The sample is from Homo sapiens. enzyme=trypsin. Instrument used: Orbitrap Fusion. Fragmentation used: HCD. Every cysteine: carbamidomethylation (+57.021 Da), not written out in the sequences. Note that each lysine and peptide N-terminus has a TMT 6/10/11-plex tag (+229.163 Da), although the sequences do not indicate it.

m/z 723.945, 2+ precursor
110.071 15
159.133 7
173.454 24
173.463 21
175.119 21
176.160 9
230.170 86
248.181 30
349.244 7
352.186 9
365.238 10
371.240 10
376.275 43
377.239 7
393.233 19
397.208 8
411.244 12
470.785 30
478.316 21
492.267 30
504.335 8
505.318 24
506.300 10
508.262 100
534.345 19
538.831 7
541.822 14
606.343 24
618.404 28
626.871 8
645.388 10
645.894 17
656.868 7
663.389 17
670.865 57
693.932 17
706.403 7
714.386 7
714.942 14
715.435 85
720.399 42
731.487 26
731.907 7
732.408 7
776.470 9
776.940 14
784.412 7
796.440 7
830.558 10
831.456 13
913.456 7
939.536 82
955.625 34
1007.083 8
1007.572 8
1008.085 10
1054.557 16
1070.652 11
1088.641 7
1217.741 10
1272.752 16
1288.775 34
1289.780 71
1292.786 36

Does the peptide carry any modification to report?
Modifications to report: none.

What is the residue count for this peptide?
8 residues.

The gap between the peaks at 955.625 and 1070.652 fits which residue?
The gap equals 115.027 and corresponds to aspartate (D), which has a residue mass of 115.027.

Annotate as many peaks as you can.
| m/z | ion |
|---|---|
| 175.119 | y1 +R |
| 371.240 | y3 +PV |
| 955.625 | y6 +LNK |
| 478.316 | y6^2+ |
| 1070.652 | y7 +D |
| 377.239 | b1 +F |
| 492.267 | b2 +D |
| 538.831 | b5^2+ +LNK |
| 349.244 | a1 |
| 714.942 | parent-H2O^2+ |
| 715.435 | parent-NH3^2+ |
| 230.170 | cleaved tag |

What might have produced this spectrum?
FDLNKPVR
Confidence: probable, 95%

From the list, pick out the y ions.
y1, y3, y6 and y7.